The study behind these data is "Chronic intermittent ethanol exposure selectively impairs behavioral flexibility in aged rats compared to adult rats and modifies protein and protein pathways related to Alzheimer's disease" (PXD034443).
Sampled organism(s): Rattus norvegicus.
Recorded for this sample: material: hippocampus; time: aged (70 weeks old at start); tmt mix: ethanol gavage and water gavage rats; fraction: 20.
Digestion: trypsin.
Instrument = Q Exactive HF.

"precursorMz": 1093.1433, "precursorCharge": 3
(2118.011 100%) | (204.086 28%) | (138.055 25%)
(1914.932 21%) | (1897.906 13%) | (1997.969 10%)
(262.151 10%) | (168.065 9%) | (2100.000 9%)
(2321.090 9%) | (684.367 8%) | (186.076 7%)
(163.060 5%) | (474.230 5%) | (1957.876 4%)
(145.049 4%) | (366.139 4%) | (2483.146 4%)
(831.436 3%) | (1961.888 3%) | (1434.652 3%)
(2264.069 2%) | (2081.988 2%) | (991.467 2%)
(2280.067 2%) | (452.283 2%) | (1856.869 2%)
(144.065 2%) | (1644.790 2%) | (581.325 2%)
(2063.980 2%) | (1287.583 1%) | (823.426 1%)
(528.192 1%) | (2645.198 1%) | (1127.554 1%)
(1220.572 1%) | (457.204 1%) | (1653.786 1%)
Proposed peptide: [+304.2071]-FEN[+1362.4808]QTC[+57.0215]FPLPDSR
Assignment confidence: 90%
Monoisotopic mass: 3276.4074 Da
Error: +0.2 ppm
Share of listed intensity explained: 80%
Cleavages seen: 9 of 12
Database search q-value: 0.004
Precursor neutral mass: 3276.408 Da
Order taken from the database: P8-L9, P10-D11, S12-R13
Assigned peaks: ox HexNAc fragment = 138.055 | ox HexNAc fragment = 144.065 | ox HexNAc-2H2O = 168.065 | ox HexNAc-H2O = 186.076 | ox HexNAc = 204.086 | y(2) = 262.151 | ox HexHexNAc = 366.139 | b(1) = 452.283 | y(4)-NH3 = 457.204 | y(4) = 474.230 | ox Hex2HexNAc = 528.192 | b(2) = 581.325 | y(6) = 684.367 | b(4) = 823.426 | y(7) = 831.436 | y(8) = 991.467 | y(10) = 1220.572 | b(11) = 1653.786 | Y0 = 1914.932 | Y1 = 2118.011 | Y1+Fuc = 2264.069 | Y2 = 2321.090 | Y3 = 2483.146 | Y4 = 2645.198